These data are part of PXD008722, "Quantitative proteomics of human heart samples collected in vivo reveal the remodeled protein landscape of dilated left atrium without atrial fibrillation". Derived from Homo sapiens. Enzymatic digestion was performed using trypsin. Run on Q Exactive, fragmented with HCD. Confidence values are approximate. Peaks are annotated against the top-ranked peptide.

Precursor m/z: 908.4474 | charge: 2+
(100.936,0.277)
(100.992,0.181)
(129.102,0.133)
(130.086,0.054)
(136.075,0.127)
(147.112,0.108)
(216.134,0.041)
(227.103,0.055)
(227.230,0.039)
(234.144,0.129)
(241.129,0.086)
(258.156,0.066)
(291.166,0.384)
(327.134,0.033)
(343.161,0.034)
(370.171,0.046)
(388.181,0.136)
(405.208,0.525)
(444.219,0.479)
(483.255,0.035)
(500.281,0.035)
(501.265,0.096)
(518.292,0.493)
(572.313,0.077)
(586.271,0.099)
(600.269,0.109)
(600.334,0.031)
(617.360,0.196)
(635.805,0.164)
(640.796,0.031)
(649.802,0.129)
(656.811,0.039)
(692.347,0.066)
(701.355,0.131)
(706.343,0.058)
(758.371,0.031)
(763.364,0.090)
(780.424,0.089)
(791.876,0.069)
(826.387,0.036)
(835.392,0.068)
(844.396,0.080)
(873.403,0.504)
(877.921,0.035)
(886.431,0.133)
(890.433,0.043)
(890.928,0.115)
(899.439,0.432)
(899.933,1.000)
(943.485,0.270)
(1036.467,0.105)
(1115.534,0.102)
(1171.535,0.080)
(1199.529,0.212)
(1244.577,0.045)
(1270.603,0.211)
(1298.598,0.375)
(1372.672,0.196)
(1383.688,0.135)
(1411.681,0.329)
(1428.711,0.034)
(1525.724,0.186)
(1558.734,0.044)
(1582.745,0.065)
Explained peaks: 129.102 y1-H2O; 130.086 y1-NH3; 136.075 Y immonium; 147.112 y1; 216.134 y2-H2O; 234.144 y2; 241.129 b2-NH3; 258.156 b2; 291.166 y3; 327.134 int YY; 388.181 y4-NH3; 405.208 y4; 444.219 b4; 500.281 y5-H2O; 501.265 y5-NH3; 518.292 y5; 572.313 b5; 600.269 b10(2+); 600.334 y6-NH3; 617.360 y6; 640.796 b11-H2O(2+); 649.802 b11(2+); 701.355 b6; 706.343 b12(2+); 758.371 b7; 763.364 b13(2+); 780.424 y7; 791.876 b14(2+); 826.387 b15-H2O(2+); 835.392 b15(2+); 873.403 b8; 899.439 precursor-H2O(2+); 899.933 precursor-NH3(2+); 943.485 y8; 1036.467 b9; 1115.534 y10; 1171.535 a10; 1199.529 b10; 1244.577 y11; 1270.603 a11; 1298.598 b11; 1372.672 y12; 1383.688 a12; 1411.681 b12; 1525.724 b13; 1558.734 y14; 1582.745 b14
Plausible peptides:
  TRADKEGDYYVLNGSK	99%
PTMs: none
Chemical formula: C78H122N22O28
Bonds covered: 13 of 15
Protein match: Short/branched chain specific acyl-CoA dehydrogenase, mitochondrial (ACADSB, P45954)
Neutral mass: 1814.880 Da